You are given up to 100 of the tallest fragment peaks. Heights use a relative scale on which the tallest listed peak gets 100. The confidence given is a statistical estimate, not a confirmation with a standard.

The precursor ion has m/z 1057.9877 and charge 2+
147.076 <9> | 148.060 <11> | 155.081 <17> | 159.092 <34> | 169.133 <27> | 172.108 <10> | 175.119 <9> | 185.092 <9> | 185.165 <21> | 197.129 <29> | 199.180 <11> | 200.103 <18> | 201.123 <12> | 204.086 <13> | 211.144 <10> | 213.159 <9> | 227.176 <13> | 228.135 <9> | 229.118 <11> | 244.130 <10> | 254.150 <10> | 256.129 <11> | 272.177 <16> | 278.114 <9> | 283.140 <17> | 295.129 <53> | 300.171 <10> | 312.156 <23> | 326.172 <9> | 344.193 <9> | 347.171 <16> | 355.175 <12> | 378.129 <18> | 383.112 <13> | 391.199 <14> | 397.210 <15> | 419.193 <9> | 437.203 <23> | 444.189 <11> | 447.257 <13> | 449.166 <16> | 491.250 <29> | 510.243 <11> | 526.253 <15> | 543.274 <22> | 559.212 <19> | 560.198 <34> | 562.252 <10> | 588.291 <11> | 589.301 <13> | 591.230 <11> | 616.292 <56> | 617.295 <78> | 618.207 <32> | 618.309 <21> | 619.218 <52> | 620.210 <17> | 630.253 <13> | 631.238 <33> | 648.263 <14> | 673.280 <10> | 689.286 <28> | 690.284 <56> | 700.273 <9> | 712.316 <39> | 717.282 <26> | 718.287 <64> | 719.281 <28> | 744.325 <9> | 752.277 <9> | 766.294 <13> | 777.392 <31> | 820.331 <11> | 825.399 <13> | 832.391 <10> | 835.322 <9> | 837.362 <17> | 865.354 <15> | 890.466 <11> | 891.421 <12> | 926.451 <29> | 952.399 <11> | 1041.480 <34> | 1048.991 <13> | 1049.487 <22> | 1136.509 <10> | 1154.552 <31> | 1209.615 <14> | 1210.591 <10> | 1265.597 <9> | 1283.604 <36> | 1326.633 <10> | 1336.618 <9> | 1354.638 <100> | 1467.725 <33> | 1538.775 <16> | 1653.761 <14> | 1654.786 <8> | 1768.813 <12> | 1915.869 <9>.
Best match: QAFDDAIAELDTLGEESYK [very high]
Mods: none; Error: -3.9 ppm; Intensity explained: 33%; Cleavages seen: 13 of 18; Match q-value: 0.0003; Observed mass: 2113.961 Da
What each peak is:
172.108,a2
200.103,b2
347.171,b3
378.129,internal-FDD
397.210,y3
444.189,b4-H2O
449.166,internal-AFDD
526.253,y4
559.212,b5-H2O
560.198,b5-NH3
630.253,b6-H2O
631.238,b6-NH3
648.263,b6
712.316,y6
744.325,b7-NH3
825.399,y7
832.391,b8
926.451,y8
1041.480,y9
1048.991,precursor-H2O++
1049.487,precursor-NH3++
1154.552,y10
1265.597,y11-H2O
1283.604,y11
1336.618,y12-H2O
1354.638,y12
1467.725,y13
1538.775,y14
1768.813,y16
1915.869,y17

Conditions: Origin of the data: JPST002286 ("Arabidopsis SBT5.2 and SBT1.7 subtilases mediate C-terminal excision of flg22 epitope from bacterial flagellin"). Sample conditions: organism: Arabidopsis thaliana; strain: Columbia; material: leaf apoplastic fluid; genotype: wild type; extract: Lys-C/trypsin digest. Enzyme: trypsin. Fragmentation was carried out by HCD, with Q Exactive as the instrument.